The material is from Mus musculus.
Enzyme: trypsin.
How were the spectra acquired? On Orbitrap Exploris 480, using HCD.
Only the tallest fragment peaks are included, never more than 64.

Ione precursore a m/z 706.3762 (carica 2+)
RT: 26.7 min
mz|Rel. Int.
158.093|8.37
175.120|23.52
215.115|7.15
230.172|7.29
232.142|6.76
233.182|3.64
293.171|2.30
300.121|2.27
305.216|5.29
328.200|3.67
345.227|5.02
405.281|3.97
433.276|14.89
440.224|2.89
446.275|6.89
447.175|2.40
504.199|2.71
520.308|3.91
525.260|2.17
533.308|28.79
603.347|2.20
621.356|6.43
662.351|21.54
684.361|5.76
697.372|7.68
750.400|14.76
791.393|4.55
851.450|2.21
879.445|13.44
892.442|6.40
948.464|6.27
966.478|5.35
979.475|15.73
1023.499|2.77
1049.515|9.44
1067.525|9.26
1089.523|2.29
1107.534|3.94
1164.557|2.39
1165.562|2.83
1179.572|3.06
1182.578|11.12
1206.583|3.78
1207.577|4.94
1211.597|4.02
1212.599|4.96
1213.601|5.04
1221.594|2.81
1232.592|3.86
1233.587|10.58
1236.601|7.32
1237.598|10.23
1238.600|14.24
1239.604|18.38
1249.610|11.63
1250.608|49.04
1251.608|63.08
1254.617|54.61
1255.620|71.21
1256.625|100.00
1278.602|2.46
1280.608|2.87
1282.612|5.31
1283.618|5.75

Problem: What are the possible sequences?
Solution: [TMTpro]-QSTEESTIGR
Confidence: secure, 99%

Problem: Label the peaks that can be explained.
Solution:
533.308,y5
175.120,y1
662.351,y6
979.475,y9
433.276,b1
750.400,b4
879.445,b5
1049.515,b7-H2O
1067.525,b7
158.093,y1-NH3
697.372,precursor-H2O^2
215.115,y2-NH3
446.275,y4
232.142,y2
621.356,b3
892.442,y8
948.464,b6-H2O
966.478,b6
305.216,cleaved tag
345.227,y3
791.393,y7
405.281,a1
520.308,b2
328.200,y3-NH3
447.175,internal-STEE
851.450,a5
603.347,b3-H2O

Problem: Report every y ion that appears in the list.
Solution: y1, y2, y3, y4, y5, y6, y7, y8 and y9.

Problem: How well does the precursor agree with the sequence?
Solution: The error is +7.3 ppm, given a calculated m/z of 706.3710.

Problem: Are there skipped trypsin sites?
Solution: No.

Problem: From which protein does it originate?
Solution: Zinc transporter ZIP10 (Slc39a10, Q6P5F6), residues 536 to 545.